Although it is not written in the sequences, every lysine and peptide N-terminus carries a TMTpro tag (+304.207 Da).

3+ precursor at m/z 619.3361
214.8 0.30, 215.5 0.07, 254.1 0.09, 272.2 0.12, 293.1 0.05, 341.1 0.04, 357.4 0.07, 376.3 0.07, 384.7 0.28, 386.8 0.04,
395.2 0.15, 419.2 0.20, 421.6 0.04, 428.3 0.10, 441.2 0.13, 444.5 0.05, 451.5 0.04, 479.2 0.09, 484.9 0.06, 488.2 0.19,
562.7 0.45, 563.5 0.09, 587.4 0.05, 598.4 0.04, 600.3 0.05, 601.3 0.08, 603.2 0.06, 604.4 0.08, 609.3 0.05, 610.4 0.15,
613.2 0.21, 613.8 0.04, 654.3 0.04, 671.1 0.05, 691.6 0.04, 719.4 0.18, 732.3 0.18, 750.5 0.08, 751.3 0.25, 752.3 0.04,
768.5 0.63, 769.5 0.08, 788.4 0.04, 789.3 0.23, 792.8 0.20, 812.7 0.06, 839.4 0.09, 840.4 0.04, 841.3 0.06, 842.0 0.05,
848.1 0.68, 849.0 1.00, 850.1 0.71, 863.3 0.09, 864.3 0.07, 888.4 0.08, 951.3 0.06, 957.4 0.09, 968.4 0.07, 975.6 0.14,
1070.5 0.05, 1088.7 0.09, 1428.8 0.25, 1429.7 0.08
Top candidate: NPSEGVSLPAGDRPR, probability 99%
Mods: only the fixed ones; Calculated monoisotopic mass: 1854.9873 Da; Precursor error: -0.4 ppm; Intensity explained: 50%; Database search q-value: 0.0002; From protein: RNA polymerase II-associated protein 3 (Rpap3, Q9D706); Taxon: Mus musculus
Peak assignments:
214.8 0.30 y3++, 215.5 0.07 ?, 254.1 0.09 y2-H2O, 272.2 0.12 y2, 293.1 0.05 ?, 341.1 0.04 ?, 357.4 0.07 ?, 376.3 0.07 ?, 384.7 0.28 y7++, 386.8 0.04 ?,
395.2 0.15 b5++, 419.2 0.20 b1, 421.6 0.04 ?, 428.3 0.10 y3, 441.2 0.13 y8++, 444.5 0.05 ?, 451.5 0.04 ?, 479.2 0.09 b7-H2O++, 484.9 0.06 y9++, 488.2 0.19 b7++ or a2,
562.7 0.45 y11++, 563.5 0.09 ?, 587.4 0.05 ?, 598.4 0.04 ?, 600.3 0.05 y5, 601.3 0.08 ?, 603.2 0.06 ?, 604.4 0.08 ?, 609.3 0.05 ?, 610.4 0.15 ?,
613.2 0.21 ?, 613.8 0.04 ?, 654.3 0.04 y6-NH3, 671.1 0.05 y13++, 691.6 0.04 ?, 719.4 0.18 y14++, 732.3 0.18 b4, 750.5 0.08 ?, 751.3 0.25 ?, 752.3 0.04 ?,
768.5 0.63 y7, 769.5 0.08 y7 iso1, 788.4 0.04 ?, 789.3 0.23 b5, 792.8 0.20 b13++, 812.7 0.06 ?, 839.4 0.09 ?, 840.4 0.04 ?, 841.3 0.06 ?, 842.0 0.05 ?,
848.1 0.68 ?, 849.0 1.00 ?, 850.1 0.71 ?, 863.3 0.09 ?, 864.3 0.07 ?, 888.4 0.08 b6, 951.3 0.06 ?, 957.4 0.09 b7-H2O, 968.4 0.07 y9, 975.6 0.14 b7,
1070.5 0.05 b8-H2O, 1088.7 0.09 b8, 1428.8 0.25 b12, 1429.7 0.08 b12 iso1

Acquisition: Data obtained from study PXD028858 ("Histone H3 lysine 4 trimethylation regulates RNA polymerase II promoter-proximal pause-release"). Species sampled: Mus musculus. The study asks how acute loss of H3K4me3, induced by auxin-triggered degradation of the SET1/COMPASS subunit DPY30 in mouse embryonic stem cells, affects RNA polymerase II transcription. In this dataset the RNA polymerase II interactome is compared between DMSO-treated (0 h) and auxin-treated (8 h) DPY30-mAID cells, using RNA polymerase II and IgG immunoprecipitations quantified together by TMTpro multiplexing. The sample: strain: E14 embryonic stem cells, DPY30-mAID; material: cells; extract: immunoprecipitate; mixed conditions: vehicle (DMSO) 0 h and auxin 8 h; anti-RNA polymerase II and IgG control pull-downs. Protease for the digest: trypsin. Fragment spectra were generated by CID and measured on Orbitrap Fusion Lumos. Expect fragment mass errors of up to 0.5 m/z.